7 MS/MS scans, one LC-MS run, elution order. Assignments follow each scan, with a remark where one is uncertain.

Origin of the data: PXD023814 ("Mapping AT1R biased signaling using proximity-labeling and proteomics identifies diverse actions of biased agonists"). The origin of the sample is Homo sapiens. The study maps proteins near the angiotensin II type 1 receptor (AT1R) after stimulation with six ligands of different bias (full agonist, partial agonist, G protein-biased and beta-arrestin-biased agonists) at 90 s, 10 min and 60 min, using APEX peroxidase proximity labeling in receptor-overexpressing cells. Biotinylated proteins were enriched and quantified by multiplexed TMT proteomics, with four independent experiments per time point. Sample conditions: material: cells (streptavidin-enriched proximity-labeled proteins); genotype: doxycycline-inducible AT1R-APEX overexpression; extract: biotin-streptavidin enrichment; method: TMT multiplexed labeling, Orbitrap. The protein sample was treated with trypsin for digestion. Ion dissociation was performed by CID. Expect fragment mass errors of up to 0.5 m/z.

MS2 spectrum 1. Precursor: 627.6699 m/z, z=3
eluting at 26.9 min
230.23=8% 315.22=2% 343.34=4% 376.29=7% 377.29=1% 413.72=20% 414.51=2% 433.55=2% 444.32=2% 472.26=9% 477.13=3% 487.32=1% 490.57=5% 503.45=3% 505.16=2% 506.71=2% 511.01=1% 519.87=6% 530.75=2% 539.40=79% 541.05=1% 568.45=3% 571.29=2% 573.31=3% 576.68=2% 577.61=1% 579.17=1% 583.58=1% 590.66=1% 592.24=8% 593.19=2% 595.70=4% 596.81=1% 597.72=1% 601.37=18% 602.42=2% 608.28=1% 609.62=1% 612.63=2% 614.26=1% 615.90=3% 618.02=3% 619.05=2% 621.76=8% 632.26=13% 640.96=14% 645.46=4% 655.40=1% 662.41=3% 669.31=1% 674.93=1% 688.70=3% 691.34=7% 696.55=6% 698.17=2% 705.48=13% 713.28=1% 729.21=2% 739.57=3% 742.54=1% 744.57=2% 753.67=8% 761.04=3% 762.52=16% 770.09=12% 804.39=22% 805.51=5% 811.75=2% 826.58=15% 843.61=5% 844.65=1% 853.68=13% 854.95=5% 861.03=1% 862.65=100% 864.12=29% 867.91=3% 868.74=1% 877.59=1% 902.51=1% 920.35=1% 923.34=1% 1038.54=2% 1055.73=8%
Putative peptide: (tmt)-LEEQNPDIVSEK(tmt) with a sodium ion in place of a proton (+21.982 Da); the site is not settled
Estimated confidence: very likely, 90%
Taxon: Homo sapiens
Precursor neutral mass: 1879.988 Da
Fragment matches: y1+ (376.29), y2+ (505.16), y3+ (592.24), y4+ (691.34), y5+ (804.39), y7++ (519.87), y8++ (576.68), y9++ (640.96), y10++ (705.48), y11++ (770.09), b1+ (343.34), b2+ (472.26), b3+ (601.37), b7++ (539.40), b8++ (595.70), b9++ (645.46), b10++ (688.70), b11++ (753.67), a3+ (573.31), y9-NH3++ or y9-H2O++ (632.26), parent-H2O+++ (621.76), y1+ 13C (377.29), y3+ 13C (593.19), b3+ 13C (602.42), y5+ 13C (805.51)

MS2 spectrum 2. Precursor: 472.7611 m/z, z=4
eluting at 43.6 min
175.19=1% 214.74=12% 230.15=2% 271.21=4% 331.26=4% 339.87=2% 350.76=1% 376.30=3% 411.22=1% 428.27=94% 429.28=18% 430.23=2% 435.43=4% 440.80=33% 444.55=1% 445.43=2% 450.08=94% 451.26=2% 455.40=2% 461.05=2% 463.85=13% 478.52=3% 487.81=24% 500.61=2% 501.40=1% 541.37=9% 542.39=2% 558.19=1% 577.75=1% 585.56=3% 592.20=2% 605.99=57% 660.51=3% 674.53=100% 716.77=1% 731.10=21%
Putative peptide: (tmt)-LSQYQEPLHLPGVR and a sodium ion in place of a proton (+21.982 Da), position not fixed by the fragments
Estimated confidence: very likely, 90%
Taxon: Homo sapiens
Precursor neutral mass: 1887.015 Da
Fragment matches: y3+ (331.26), y4+ (428.27), y4++ (214.74), y5+ (541.37), y5++ (271.21), y6++ (339.87), b8++ (605.99), b9++ (674.53), b10++ (731.10), y6-H2O+ (660.51), y4+ 13C (429.28), y5+ 13C (542.39)

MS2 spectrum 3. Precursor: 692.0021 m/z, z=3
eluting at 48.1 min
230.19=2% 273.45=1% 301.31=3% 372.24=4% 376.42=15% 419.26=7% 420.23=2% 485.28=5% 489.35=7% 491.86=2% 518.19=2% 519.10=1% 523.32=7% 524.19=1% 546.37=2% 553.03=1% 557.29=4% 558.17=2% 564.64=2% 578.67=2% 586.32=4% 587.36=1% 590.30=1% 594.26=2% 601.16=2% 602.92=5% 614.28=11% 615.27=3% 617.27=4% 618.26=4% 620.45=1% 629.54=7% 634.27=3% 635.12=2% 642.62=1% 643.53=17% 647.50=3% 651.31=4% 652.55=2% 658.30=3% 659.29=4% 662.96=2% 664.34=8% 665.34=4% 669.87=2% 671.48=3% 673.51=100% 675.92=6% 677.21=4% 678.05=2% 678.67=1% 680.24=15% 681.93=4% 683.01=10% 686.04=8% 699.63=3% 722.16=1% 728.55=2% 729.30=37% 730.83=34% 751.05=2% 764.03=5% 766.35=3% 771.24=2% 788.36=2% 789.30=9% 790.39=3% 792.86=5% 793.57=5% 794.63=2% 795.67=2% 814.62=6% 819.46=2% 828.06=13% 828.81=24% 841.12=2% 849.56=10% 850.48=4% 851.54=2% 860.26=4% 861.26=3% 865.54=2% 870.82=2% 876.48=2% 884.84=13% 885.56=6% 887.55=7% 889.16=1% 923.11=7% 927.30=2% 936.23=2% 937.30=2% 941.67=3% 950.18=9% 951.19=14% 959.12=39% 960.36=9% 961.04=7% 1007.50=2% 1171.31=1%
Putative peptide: (tmt)-AALEDSSGSSELQEIMR and a sodium ion in place of a proton (+21.982 Da), position not fixed by the fragments
Estimated confidence: very likely, 90%
Taxon: Homo sapiens
Precursor neutral mass: 2072.984 Da
Fragment matches: y3+ (419.26), y6+ (789.30), y12++ (673.51), y13++ (730.83), b2+ (372.24), b3+ (485.28), b4+ (614.28), b5+ (729.30), b11++ (643.53), b14++ (828.81), b15++ (884.84), b16++ (950.18), y5-H2O+ (658.30), parent-H2O+++ (686.04), y3+ 13C (420.23), b4+ 13C (615.27), y6+ 13C (790.39)

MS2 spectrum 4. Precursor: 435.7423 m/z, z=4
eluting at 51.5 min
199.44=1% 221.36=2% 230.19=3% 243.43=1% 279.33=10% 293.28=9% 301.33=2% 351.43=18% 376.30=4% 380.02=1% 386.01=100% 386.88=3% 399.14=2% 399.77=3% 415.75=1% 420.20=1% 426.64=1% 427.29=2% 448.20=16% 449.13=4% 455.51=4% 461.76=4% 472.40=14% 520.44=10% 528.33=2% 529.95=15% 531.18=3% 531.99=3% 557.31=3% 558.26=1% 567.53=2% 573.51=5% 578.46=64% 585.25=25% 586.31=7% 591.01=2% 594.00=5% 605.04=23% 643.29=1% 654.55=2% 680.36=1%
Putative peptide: no confident match
Precursor neutral mass: 1738.940 Da

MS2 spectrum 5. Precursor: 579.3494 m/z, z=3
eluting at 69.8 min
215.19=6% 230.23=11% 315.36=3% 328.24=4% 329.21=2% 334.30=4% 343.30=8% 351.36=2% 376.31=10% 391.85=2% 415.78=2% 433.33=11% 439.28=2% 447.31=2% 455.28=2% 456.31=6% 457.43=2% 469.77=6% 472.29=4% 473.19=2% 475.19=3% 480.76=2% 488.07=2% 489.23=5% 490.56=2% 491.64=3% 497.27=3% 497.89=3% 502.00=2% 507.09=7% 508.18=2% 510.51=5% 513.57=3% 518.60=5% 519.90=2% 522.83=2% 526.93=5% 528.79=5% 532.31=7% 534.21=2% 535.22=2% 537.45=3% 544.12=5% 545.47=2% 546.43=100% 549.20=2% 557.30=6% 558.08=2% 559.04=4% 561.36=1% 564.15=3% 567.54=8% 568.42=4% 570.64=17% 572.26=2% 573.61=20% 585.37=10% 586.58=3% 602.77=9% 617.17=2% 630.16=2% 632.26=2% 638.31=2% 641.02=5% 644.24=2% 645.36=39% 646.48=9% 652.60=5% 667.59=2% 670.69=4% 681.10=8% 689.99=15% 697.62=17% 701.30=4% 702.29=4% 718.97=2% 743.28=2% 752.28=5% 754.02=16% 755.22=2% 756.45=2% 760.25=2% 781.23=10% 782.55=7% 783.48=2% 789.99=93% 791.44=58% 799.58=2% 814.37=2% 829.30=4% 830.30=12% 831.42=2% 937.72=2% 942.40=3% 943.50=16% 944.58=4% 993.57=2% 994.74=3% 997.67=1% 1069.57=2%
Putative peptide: none found
Precursor neutral mass: 1735.026 Da

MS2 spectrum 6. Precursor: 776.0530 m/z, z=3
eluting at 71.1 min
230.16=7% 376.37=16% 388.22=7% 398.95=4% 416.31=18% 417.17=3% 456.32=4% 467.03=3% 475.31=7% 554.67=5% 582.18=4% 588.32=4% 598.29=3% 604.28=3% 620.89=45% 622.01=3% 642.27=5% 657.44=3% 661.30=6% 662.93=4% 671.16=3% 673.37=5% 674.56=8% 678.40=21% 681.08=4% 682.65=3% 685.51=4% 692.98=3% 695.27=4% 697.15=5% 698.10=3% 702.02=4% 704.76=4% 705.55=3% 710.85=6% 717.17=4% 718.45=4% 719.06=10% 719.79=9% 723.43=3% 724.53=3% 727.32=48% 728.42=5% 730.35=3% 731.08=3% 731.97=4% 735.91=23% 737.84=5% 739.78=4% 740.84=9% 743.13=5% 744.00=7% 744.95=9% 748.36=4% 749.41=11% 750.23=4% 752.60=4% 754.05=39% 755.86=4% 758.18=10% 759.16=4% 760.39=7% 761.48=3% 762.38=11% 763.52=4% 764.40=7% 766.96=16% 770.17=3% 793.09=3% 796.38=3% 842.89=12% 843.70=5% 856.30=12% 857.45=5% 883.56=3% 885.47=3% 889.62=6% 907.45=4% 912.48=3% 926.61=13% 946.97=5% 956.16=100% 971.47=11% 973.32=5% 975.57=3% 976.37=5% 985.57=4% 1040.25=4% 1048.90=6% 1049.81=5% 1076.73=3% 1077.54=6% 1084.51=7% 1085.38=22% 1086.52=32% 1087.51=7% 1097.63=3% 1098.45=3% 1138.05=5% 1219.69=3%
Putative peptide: not identified
Precursor neutral mass: 2325.137 Da

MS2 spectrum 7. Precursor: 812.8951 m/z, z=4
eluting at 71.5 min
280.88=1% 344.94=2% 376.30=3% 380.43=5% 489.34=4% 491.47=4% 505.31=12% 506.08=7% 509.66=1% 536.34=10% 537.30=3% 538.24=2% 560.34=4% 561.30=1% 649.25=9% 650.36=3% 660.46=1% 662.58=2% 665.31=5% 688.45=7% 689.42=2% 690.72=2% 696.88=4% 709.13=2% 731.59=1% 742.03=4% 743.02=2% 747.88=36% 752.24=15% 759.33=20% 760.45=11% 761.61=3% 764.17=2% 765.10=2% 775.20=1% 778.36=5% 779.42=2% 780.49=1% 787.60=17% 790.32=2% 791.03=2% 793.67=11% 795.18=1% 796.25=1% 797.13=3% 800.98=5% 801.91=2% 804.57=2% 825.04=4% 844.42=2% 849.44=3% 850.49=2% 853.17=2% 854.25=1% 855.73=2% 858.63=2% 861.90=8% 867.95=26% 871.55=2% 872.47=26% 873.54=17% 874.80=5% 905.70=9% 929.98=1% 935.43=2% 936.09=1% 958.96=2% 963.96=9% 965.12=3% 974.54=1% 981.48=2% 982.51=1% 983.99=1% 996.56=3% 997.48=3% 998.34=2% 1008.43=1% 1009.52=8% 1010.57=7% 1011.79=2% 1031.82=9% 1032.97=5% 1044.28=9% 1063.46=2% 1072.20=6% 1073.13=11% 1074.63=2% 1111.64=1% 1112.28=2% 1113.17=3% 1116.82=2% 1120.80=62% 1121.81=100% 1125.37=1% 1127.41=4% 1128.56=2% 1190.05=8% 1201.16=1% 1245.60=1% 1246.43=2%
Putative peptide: (tmt)-TSAAQAIHPGC(cam)GFLSENMEFAELC(cam)K(tmt) + a sodium ion in place of a proton (+21.982 Da) (site open)
Estimated confidence: very likely, 90%
Taxon: Homo sapiens
Precursor neutral mass: 3247.551 Da
Fragment matches: y1+ (376.30), y2+ (536.34), y3+ (649.25), y4+ (778.36), y5+ (849.44), y6+ (996.56), y9++ (696.88), y16++ (1072.20), y17++ (1120.80), b3+ (489.34), b4+ (560.34), b5+ (688.45), b6+ (759.33), b7+ (872.47), b8+ (1009.52), b8++ (505.31), y2+ 13C (537.30), b4+ 13C (561.30), y3+ 13C (650.36), b5+ 13C (689.42), b6+ 13C (760.45), y4+ 13C (779.42), b7+ 13C (873.54)